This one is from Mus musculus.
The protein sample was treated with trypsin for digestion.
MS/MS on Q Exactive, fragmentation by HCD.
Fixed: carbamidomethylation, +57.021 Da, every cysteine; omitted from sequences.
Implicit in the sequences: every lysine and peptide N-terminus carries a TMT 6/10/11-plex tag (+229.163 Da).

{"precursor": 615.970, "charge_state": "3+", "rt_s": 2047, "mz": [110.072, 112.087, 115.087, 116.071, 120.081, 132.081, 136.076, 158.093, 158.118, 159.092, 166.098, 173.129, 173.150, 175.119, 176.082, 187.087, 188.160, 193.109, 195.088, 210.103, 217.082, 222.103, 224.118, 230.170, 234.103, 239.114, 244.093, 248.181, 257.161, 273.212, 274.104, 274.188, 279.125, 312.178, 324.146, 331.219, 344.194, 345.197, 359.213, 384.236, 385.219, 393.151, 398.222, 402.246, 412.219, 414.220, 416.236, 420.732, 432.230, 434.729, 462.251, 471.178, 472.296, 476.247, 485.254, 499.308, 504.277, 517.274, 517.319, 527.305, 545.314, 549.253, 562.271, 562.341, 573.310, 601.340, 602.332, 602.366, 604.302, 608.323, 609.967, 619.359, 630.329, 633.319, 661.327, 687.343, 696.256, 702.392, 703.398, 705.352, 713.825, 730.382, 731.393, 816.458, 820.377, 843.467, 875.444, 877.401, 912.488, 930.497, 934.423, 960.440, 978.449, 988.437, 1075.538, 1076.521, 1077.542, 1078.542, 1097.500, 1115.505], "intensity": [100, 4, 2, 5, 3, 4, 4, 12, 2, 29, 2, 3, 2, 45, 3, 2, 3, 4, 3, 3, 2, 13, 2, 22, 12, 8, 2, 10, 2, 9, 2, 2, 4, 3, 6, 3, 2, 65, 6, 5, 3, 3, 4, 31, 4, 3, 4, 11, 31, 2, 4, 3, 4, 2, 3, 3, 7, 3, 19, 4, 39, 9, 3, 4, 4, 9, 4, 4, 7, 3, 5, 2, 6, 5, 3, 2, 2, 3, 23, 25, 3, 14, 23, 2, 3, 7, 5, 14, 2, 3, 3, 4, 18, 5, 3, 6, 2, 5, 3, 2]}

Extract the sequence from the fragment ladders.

From precursor m/z 615.970 and charge 3+, the neutral mass comes to 1844.888 Da.

Reading from the C-terminal end, the y series starts at water plus a proton (19.018):
y1 175.119: +156.101 = R
y2 274.188: +99.069 = V
y3 402.246: +128.058 = Q
y4 517.274: +115.028 = D
y5 604.302: +87.028 = S
y6 705.352: +101.050 = T
y7 820.377: +115.025 = D
y8 877.401: +57.024 = G
y9 978.449: +101.048 = T
y10 1115.505: +137.056 = H
Intact peptide (MH+) less the final y ion: 730.39 = unidentified residues

Reading the b ions from the N-terminus, with a proton (1.007) as the start:
b1 345.197: +344.190 = perhaps D, after taking off the terminal +229.16
b2 432.230: +87.033 = S
b3 545.314: +113.084 = L/I
b4 731.393: +186.079 = W

Reading, N- to C-terminus: (344.190 Da)SLWHTGDTSDQVR (unresolved stretches are given as masses). Mass does not tell L from I, so L stands for either.

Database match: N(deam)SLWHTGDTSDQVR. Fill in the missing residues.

(tmt)-N(deam) weighs 344.190, for the gap of 344.190.
Its calculated mass is 1844.886 Da, and the precursor gives 1844.888.

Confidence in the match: high, 99%
Explained peaks:
* 175.119 = y1
* 274.188 = y2
* 402.246 = y3
* 517.274 = y4
* 604.302 = y5
* 705.352 = y6
* 820.377 = y7
* 877.401 = y8
* 978.449 = y9
* 1115.505 = y10
* 345.197 = b1
* 432.230 = b2
* 545.314 = b3
* 731.393 = b4
* 434.729 = b5 2+
* 485.254 = b6 2+
* 158.093 = y1-NH3
* 257.161 = y2-NH3
* 384.236 = y3-H2O
* 385.219 = y3-NH3
* 687.343 = y6-H2O
* 960.440 = y9-H2O
* 1097.500 = y10-H2O
* 549.253 = y10-H2O 2+
* 414.220 = b2-H2O
* 527.305 = b3-H2O
* 476.247 = b6-H2O 2+
* 562.271 = b8-H2O 2+
* 713.825 = b11-H2O 2+
* 517.319 = a3
* 703.398 = a4
* 609.967 = precursor-H2O 3+
* 217.082 = internal-DT
* 239.114 = internal-HT
* 244.093 = internal-DQ
* 274.104 = internal-TGD
* 324.146 = internal-WH
* 110.072 = immonium H
* 112.087 = immonium R-NH3
* 159.092 = immonium W
* 230.170 = tag ion